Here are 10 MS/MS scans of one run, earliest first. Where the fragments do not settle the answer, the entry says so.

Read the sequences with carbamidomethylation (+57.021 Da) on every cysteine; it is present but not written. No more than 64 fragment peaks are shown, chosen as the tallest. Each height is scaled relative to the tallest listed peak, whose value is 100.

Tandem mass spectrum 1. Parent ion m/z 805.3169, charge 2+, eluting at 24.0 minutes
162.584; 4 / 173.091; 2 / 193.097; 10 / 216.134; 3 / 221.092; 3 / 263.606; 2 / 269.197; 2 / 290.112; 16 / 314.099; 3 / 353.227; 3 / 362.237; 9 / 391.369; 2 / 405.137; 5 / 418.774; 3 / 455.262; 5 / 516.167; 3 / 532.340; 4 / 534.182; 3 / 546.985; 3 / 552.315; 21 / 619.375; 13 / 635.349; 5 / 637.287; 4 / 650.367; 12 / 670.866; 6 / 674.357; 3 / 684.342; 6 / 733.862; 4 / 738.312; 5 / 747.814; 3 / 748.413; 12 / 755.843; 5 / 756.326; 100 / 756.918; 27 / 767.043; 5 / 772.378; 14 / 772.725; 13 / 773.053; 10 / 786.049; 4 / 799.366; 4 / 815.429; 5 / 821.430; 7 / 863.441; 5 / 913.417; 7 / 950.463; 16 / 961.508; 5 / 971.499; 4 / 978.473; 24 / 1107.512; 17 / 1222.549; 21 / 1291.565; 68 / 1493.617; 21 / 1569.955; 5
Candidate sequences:
1. GYS[Phospho]DEDDESGLSKK, probability 0.99
Identified fragments: a2 at 193.10, int(SK) at 216.13, b2 at 221.09, b3-H3PO4 at 290.11, y3 at 362.24, b4-H3PO4 at 405.14, y5 at 532.34, b5-H3PO4 at 534.18, y6 at 619.38, y7 at 748.41, precursor-H3PO4++ at 756.33, y8 at 863.44, y9 at 978.47, y10 at 1107.51, y11 at 1222.55, y12-H3PO4 at 1291.57

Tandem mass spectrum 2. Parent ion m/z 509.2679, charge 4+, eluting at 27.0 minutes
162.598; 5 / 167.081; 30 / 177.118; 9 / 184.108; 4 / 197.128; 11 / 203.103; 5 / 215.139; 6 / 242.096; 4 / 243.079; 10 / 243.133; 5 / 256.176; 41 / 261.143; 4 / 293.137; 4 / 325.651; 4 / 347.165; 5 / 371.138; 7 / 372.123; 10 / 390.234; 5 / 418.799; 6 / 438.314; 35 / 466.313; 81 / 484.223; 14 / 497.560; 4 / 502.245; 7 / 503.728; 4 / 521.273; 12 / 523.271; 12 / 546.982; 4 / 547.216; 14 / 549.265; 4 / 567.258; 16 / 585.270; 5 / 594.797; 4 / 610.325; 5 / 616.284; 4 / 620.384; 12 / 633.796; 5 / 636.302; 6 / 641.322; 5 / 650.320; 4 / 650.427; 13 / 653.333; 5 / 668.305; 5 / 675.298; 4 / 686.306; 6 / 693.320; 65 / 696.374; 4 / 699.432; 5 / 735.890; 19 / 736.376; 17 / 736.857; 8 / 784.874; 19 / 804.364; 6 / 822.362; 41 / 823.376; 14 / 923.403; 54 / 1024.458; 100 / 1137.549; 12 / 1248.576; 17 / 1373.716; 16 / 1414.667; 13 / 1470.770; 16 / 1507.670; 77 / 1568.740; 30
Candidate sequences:
1. RVPLPGPEGQHS[Phospho]PVEVKK, probability 0.99
Identified fragments: b3++ at 177.12, b2 at 256.18, a4 at 438.31, b4 at 466.31, y8++ at 502.25, y10++ at 594.80, y11-H3PO4++ at 610.33, b6 at 620.38, b12++ at 668.31, y6 at 699.43, y14-H3PO4++ at 735.89, y14++ at 784.87, y13-H3PO4 at 1373.72, y12 at 1414.67, y14-H3PO4 at 1470.77, y14 at 1568.74

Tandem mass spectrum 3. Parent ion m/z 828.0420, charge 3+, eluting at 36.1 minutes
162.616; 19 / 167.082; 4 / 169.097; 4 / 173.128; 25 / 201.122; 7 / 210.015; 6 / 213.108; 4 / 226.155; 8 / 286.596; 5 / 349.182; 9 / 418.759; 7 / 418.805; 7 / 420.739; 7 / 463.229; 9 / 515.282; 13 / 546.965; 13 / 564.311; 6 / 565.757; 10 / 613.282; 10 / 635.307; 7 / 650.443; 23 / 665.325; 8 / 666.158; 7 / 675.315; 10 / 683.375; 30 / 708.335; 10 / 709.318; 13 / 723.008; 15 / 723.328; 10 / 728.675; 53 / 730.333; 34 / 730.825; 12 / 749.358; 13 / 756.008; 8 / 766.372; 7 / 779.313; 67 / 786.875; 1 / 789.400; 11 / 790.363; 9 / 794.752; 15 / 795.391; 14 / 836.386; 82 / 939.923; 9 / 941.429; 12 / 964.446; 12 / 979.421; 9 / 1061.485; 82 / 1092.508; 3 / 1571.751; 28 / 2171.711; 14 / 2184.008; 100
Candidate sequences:
1. SIPKEEEPSGSLS[Phospho]PQSNTANSSR, probability 0.75
2. SIPKEEEPSGS[Phospho]LSPQSNTANSSR, probability 0.10
Too few site-determining ions to place the modification firmly.
Identified fragments under the best match: a2 at 173.13, b2 at 201.12, int(PK) at 226.16, y3 at 349.18, y4 at 463.23, y11-H3PO4++ at 565.76, int(PKEEE) at 613.28, y6 at 635.31, y7 at 749.36, precursor-H3PO4+++ at 795.39, y8 at 836.39, y9 at 964.45, y10 at 1061.49, y21-H3PO4++ at 1092.51, y16-H3PO4 at 1571.75, y21-H3PO4 at 2184.01

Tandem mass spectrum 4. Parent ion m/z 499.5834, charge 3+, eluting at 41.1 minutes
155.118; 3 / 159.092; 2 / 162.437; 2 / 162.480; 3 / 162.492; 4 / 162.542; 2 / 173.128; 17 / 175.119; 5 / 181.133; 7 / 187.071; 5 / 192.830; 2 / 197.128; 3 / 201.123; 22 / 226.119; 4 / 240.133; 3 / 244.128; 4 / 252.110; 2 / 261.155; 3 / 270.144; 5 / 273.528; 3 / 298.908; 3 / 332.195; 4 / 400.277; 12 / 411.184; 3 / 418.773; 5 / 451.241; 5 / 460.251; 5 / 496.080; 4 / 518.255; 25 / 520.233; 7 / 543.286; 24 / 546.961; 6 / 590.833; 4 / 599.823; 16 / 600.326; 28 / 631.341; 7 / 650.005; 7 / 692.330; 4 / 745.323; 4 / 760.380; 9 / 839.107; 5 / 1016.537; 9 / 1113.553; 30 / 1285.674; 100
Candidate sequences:
1. LSLS[Phospho]QKEIGEANK, probability 0.99
Identified fragments: a2 at 173.13, int(GE) at 187.07, b2 at 201.12, y2-NH3 at 244.13, y2 at 261.16, y3 at 332.20, y5 at 518.26, y10-H3PO4++ at 543.29, y11-H3PO4++ at 599.82, y6 at 631.34, y12++ at 692.33, y7 at 760.38, y9 at 1016.54, y12-H3PO4 at 1285.67

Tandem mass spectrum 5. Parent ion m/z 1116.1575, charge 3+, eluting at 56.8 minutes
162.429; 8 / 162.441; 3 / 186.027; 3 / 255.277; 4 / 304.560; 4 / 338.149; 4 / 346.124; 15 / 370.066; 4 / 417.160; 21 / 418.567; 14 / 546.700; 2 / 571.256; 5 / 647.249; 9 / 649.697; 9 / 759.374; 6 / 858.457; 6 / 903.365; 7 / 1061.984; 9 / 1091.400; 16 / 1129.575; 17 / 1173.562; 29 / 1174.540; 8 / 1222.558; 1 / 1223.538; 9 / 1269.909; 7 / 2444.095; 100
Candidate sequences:
1. [Acetyl]-SSEAETQQPPQPAADAESPSS[Phospho]PSSPAATAGDKK, probability 0.30
2. [Acetyl]-SSEAETQQPPQPAADAES[Phospho]PSSPSSPAATAGDKK, probability 0.25
3. [Acetyl]-SSEAETQQPPQPAADAESPS[Phospho]SPSSPAATAGDKK, probability 0.05
Too few site-determining ions to place the modification firmly.
Identified fragments under the best match: b3 at 346.12, b4 at 417.16, b6 at 647.25, y9 at 858.46, b8 at 903.37, y12 at 1129.58, y25-H3PO4++ at 1173.56, y25++ at 1222.56, y25 at 2444.10

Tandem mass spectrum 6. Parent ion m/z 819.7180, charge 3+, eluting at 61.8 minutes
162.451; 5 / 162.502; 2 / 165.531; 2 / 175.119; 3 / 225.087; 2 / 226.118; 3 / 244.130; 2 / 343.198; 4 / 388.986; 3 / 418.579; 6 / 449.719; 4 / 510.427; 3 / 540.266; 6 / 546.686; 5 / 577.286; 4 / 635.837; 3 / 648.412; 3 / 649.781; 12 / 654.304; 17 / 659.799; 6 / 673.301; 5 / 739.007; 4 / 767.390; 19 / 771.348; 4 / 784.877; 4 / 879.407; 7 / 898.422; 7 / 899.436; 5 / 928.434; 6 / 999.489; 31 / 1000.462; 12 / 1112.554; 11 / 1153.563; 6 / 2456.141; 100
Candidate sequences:
1. DKVDLEHQCGYITMLNHNNR, probability 0.99
Identified fragments: y1 at 175.12, b2-H2O at 226.12, b2 at 244.13, b3 at 343.20, y7++ at 449.72, y4 at 540.27, y5 at 654.30, b11++ at 673.30, y6 at 767.39, b13-H2O++ at 771.35, y14++ at 879.41, y7 at 898.42, y8 at 999.49, y16++ at 1000.46, y9 at 1112.55

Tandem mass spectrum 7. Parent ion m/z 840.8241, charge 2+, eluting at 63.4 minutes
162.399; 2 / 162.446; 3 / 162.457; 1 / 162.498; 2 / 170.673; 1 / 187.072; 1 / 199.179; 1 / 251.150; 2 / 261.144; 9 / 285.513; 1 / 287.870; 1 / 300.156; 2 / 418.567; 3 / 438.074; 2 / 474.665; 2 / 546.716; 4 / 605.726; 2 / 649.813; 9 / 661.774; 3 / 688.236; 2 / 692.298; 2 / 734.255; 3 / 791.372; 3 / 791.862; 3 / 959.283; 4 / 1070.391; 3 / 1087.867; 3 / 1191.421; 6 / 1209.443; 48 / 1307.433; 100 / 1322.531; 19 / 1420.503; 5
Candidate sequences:
1. IHYHDDS[Phospho]DEDLLE, probability 0.90
Identified fragments: b2 at 251.15, y2 at 261.14, b7++ at 474.67, b10-H3PO4 at 1209.44, b11-H3PO4 at 1322.53, b11 at 1420.50

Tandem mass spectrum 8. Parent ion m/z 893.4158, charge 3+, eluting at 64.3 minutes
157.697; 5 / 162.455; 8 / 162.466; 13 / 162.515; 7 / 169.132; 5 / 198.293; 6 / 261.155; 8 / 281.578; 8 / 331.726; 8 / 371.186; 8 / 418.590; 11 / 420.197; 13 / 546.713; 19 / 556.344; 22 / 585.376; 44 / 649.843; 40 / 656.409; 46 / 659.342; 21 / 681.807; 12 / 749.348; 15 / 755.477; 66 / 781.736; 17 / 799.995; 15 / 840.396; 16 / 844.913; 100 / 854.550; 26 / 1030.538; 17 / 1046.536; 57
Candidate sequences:
1. KLSVQPS[Phospho]DEDEEEEEVVAPVKGGK, probability 0.90
Identified fragments: y3 at 261.16, b5 at 556.34, y6 at 585.38, y7 at 656.41, y8 at 755.48, y9 at 854.55

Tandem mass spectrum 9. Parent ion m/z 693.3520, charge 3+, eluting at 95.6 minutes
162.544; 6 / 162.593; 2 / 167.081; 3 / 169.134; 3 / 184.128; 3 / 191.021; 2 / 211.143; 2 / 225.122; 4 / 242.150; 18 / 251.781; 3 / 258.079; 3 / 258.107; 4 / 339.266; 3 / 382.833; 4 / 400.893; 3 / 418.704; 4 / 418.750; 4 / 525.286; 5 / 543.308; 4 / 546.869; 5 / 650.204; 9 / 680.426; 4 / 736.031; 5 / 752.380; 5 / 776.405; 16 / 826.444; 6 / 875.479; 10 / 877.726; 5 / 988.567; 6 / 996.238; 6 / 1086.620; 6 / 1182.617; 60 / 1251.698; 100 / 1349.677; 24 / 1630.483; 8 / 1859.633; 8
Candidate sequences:
1. IQEATSVPS[Phospho]PLVDDLSAKK, probability 0.90
Identified fragments: int(PL) at 211.14, b2-NH3 at 225.12, b2 at 242.15, int(QE) at 258.11, y10++ at 543.31, y7 at 776.41, b8 at 826.44, y8 at 875.48, y9 at 988.57, y12-H3PO4 at 1251.70, y12 at 1349.68

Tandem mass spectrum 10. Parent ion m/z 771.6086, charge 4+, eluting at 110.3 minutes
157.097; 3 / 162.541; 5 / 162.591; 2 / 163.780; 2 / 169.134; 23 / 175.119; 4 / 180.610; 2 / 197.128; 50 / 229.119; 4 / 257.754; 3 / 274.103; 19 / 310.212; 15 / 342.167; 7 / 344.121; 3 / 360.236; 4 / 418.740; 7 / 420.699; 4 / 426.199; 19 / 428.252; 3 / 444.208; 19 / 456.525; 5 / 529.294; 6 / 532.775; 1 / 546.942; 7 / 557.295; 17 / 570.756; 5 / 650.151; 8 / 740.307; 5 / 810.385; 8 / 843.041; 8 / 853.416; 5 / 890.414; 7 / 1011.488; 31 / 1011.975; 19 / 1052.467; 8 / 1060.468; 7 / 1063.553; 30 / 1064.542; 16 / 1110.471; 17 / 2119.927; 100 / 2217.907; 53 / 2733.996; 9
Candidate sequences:
1. TGDLGIPVIPEDRS[Phospho]PS[Phospho]PEPIYNSEGKR, probability 0.90
Identified fragments: int(PV-CO) at 169.13, y1 at 175.12, int(PV) at 197.13, int(DL) at 229.12, b3 at 274.10, int(IPV) at 310.21, y3 at 360.24, b5-H2O at 426.20, b5 at 444.21, a6 at 529.29, b6 at 557.30, y21+++ at 843.04, y7 at 853.42, y18-H3PO4++ at 1060.47, y9 at 1063.55, y18-H3PO4 at 2119.93, y18 at 2217.91

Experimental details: The specimen is from Carassius carassius. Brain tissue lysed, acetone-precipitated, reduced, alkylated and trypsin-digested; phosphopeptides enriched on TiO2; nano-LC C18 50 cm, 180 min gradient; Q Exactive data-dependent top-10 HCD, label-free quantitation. Sample conditions: material: brain; extract: phosphopeptides (TiO2 enrichment). The enzyme used for digestion was trypsin. The data come from Q Exactive.